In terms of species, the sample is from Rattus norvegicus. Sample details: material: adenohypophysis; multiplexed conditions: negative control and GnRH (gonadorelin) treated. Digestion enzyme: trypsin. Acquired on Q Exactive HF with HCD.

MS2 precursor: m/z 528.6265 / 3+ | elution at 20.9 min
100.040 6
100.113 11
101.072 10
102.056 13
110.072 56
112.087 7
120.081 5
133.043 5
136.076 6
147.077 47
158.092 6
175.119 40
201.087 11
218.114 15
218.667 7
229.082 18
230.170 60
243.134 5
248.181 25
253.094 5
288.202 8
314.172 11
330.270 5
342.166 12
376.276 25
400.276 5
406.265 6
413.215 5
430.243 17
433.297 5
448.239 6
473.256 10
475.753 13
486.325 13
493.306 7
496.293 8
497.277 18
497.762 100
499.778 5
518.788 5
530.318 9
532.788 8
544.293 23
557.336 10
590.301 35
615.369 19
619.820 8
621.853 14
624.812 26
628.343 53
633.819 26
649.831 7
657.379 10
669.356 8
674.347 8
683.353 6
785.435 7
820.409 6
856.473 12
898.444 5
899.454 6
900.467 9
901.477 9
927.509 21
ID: [Acetyl]-GEIEQK[TMT6plex]PTPASR
Certainty: almost certain
Elemental formula: C65[13C]4H115N18[15N]O23
Share of listed intensity explained: 33%
Bonds covered: 8 of 11
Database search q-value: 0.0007
Species: Rattus norvegicus
Precursor neutral mass: 1582.858 Da
Stretches of unproven order: P7-T8, P9-S11
Matched peaks:
- b1, 100.040
- immonium Q, 101.072
- immonium E, 102.056
- immonium R-NH3, 112.087
- y1-NH3, 158.092
- y1, 175.119
- a2, 201.087
- b2, 229.082
- tag ion, 230.170
- a3, 314.172
- b3, 342.166
- y4-NH3, 413.215
- y4, 430.243
- y7(2+), 493.306
- b7-NH3(2+), 518.788
- y8(2+), 557.336
- internal EQK[TMT6plex], 615.369
- y9(2+), 621.853
- y6, 628.343